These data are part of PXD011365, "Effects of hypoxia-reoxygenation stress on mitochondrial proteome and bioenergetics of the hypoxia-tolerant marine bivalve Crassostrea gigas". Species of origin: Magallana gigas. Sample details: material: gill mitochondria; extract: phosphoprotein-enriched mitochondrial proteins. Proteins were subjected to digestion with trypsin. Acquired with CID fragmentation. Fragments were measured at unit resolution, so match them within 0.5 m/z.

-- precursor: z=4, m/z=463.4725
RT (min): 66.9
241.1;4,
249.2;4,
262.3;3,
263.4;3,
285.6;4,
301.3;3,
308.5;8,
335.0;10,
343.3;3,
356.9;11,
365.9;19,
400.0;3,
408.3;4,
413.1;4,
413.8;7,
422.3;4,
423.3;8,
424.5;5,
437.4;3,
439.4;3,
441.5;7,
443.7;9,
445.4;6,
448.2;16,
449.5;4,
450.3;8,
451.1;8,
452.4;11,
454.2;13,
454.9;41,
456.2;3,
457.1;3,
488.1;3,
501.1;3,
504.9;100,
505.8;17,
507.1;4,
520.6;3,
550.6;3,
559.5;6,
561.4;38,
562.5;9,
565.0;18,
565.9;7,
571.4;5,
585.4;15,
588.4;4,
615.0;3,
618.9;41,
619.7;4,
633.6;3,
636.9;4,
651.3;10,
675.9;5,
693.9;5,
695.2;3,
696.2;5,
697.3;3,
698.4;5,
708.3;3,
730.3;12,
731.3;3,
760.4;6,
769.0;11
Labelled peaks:
ion	m/z
b5++	308.5
y3+	335.0
b6++	365.9
y4+	448.2
y11+++	451.1
b4+	501.1
y8++	504.9
y9++	561.4
y14+++	565.0
y10++	618.9
y6+	708.3
b6+	730.3
b6+ M+1	731.3
y13++	769.0
Top candidate: (cam)-TREGNDLYHEMITSK 0.65 / TRE(cam)GNDLYHEMITSK 0.10
Too few site-determining ions to place the modification firmly.
Neutral mass: 1849.861 Da